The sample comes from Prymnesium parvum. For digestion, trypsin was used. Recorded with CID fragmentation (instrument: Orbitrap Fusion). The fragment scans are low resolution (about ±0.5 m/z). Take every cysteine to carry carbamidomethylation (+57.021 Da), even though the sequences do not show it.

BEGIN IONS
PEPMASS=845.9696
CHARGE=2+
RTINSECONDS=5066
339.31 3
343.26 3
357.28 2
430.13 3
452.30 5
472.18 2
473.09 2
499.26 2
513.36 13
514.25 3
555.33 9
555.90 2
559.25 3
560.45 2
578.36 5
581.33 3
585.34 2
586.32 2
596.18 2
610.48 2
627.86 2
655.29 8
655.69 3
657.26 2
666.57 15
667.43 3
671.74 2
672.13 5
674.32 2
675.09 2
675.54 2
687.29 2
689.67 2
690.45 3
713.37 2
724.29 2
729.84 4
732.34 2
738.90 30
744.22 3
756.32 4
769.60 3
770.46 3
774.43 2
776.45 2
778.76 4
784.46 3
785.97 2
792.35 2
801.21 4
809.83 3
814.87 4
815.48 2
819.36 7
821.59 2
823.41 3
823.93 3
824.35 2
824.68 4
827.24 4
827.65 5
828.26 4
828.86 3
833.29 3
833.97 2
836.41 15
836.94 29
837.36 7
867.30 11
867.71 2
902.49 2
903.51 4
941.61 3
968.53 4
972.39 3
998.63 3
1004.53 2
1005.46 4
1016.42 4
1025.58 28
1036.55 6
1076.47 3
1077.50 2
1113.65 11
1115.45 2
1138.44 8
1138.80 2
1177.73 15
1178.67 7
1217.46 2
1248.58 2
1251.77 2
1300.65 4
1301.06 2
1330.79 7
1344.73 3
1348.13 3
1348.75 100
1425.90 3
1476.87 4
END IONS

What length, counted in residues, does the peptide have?
Residues: 15.

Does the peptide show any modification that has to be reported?
No, nothing to report.

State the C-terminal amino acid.
K (lysine).

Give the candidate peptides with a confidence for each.
TIKPILGTPDYTPFK (0.99)

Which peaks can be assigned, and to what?
- b3, 343.26
- y9(2+), 513.36
- y5, 655.29
- b6, 666.57
- b6 13C, 667.43
- y13(2+), 738.90
- b8, 824.68
- precursor-H2O(2+), 836.94
- y7, 867.30
- b9-H2O, 903.51
- y8, 968.53
- y9, 1025.58
- b10, 1036.55
- y11, 1251.77
- b12, 1300.65
- y12-H2O, 1330.79
- y12, 1348.75
- y13, 1476.87